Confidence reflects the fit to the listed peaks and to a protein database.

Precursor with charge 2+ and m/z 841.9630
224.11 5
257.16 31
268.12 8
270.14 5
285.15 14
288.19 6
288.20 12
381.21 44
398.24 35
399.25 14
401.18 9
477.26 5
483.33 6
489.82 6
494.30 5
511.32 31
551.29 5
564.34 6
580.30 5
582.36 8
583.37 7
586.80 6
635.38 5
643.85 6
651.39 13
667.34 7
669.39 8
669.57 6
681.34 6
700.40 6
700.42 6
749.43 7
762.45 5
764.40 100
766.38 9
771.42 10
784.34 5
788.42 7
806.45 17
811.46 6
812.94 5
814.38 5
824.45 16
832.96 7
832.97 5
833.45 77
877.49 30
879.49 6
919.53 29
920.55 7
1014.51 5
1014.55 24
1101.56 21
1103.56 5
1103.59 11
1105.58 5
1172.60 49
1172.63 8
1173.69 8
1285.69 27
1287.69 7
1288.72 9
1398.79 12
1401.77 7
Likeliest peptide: (+57.02)-QVLIASHLPSYELR (prob. 0.80); something else (prob. 0.20)
Peak annotations:
mz,ion
257.16,a2
285.15,b2
288.20,y2
381.21,b3-NH3
398.24,b3
483.33,a4
494.30,b4-NH3
511.32,b4
551.29,y9²⁺
564.34,b5-H2O
582.36,b5
586.80,y10²⁺
651.39,b6-H2O
667.34,y5
669.39,b6
749.43,y13²⁺
764.40,y6
806.45,b7
832.96,precursor-H2O²⁺
833.45,precursor-NH3²⁺
877.49,y7
919.53,b8
1014.55,y8
1101.56,y9
1172.60,y10
1285.69,y11
1398.79,y12

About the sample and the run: Sample species: Homo sapiens. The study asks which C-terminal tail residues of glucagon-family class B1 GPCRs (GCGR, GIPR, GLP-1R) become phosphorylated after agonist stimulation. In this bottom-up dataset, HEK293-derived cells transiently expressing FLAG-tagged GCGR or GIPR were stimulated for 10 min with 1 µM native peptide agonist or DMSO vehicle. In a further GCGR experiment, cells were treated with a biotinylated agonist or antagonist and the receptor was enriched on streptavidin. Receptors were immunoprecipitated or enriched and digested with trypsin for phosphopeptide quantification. Recorded for this sample: strain: FreeStyle 293-F; material: cells; treatment: biotinylated GCGR agonist; dose: 1 µM; time: 10 min. The proteins underwent trypsin digestion.